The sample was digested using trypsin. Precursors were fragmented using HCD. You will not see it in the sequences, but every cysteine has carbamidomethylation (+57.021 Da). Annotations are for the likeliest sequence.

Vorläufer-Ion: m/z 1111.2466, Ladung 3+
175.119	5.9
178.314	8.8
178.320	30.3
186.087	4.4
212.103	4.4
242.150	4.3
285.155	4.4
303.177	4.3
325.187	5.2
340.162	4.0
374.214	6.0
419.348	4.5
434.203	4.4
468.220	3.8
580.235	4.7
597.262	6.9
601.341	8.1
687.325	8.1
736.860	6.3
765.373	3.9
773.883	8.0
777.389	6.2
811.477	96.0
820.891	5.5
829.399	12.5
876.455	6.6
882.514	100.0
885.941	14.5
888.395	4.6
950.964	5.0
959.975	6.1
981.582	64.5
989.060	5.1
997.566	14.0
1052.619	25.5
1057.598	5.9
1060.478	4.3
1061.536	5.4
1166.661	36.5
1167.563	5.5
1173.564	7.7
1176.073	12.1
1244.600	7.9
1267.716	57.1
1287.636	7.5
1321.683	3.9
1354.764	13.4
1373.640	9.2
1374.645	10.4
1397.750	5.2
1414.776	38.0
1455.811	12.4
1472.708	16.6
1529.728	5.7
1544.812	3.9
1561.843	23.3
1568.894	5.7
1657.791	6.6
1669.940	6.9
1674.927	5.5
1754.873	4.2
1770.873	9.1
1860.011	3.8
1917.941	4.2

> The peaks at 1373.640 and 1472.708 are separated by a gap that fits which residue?
Gap: 99.068 | Match: valine (V) | Residue mass: 99.068

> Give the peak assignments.
175.12 (y1 +R), 303.18 (y2 +Q), 374.21 (y3 +A), 601.34 (y5 +NL), 811.48 (y7 +PI), 882.51 (y8 +A), 981.58 (y9 +V), 1052.62 (y10 +A), 1166.66 (y11 +N), 1267.72 (y12 +T), 1414.78 (y13 +F), 1561.84 (y14 +F), 1674.93 (y15 +L), 1860.01 (y17 +GQ), 340.16 (b4), 468.22 (b5 +Q), 597.26 (b6 +E), 888.40 (b9 +PGH), 1060.48 (b11 +AT), 1173.56 (b12 +L), 1244.60 (b13 +A), 1373.64 (b14 +E), 687.33 (b14²⁺), 1472.71 (b15 +V), 736.86 (b15²⁺), 1529.73 (b16 +G), 765.37 (b16²⁺), 1657.79 (b17 +Q), 829.40 (b17²⁺), 1770.87 (b18 +L), 885.94 (b18²⁺), 1917.94 (b19 +F), 1176.07 (b23²⁺), 1397.75 (y13-NH3), 1544.81 (y14-NH3), 580.24 (b6-NH3), 820.89 (b17-NH3²⁺), 950.96 (b19-NH3²⁺), 1167.56 (b23-NH3²⁺), 186.09 (int(AN)), 242.15 (int(QL)), 285.16 (int(VGQ)), 325.19 (int(PIN)), 434.20 (int(FTNA)), 1374.65 (b14 13C)

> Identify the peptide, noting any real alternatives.
GPANQEPGHATLAEVGQLFFTNAVAPINLAQR
ID confidence: 99%

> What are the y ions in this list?
y1, y2, y3, y5, y7, y8, y9, y10, y11, y12, y13, y14, y15 and y17.

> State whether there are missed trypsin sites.
None.

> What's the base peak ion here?
m/z 882.514 is labelled y8, which refers to the last 8 residues (APINLAQR), charge 1+.